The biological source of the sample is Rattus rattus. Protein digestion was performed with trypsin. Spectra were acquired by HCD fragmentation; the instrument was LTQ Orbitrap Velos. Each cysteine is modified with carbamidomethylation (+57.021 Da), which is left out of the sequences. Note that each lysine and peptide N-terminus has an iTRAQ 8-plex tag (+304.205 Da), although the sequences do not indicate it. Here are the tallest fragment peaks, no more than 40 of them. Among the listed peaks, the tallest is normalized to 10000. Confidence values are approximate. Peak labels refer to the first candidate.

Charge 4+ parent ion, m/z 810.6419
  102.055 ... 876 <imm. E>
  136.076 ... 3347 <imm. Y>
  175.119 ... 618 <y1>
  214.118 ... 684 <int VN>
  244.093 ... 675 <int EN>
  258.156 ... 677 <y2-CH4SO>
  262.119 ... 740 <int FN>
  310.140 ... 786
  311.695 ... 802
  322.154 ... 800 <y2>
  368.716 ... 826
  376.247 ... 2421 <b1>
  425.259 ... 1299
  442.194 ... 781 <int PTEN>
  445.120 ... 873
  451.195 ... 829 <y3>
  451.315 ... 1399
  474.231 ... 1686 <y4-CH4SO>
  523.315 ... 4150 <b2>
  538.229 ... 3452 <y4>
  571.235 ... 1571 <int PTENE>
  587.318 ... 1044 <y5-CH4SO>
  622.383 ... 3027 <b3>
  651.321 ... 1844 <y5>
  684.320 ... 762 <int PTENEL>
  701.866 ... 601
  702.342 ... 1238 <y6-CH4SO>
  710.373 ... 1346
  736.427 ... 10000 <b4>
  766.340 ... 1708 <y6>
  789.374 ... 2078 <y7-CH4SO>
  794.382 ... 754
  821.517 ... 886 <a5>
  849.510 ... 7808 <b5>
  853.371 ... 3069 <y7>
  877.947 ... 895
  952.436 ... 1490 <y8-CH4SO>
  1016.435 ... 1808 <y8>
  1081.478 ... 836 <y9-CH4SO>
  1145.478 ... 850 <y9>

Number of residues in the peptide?
Length: 25 residues.

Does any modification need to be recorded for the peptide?
Yes. What should be reported: oxidation on M24.

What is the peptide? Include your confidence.
AFVNLPTENELTFNAEEYSDISEM[Oxidation]R
Reliability: near certain, 99%

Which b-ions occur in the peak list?
b1, b2, b3, b4 and b5.

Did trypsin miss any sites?
None.

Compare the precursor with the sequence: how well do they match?
With a calculated m/z of 810.6393, the error comes to +3.1 ppm.

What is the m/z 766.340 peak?
The annotation at m/z 766.340 is y6, which stands for the last 6 residues (DISEMR), charge 1+.